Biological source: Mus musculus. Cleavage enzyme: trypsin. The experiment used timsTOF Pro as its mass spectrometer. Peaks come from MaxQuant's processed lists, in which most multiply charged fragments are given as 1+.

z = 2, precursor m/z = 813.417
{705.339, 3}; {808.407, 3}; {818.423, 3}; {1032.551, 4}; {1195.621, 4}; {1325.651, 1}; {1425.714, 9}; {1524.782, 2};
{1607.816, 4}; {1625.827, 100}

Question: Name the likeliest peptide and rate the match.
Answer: TVTEYK[hydroxyisobutyryl]IEEDGKK
Confidence in the match: good
Alternative assignments: none found

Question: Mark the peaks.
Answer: {"705.339": "y6", "808.407": "b6", "818.423": "y7", "1032.551": "y8", "1195.621": "y9", "1425.714": "y11", "1524.782": "y12", "1625.827": "precursor"}

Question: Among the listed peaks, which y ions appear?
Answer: y6, y7, y8, y9, y11 and y12.

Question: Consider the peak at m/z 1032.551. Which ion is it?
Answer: The signal at m/z 1032.551 is annotated y8: the last 8 residues (KIEEDGKK), charge 1+.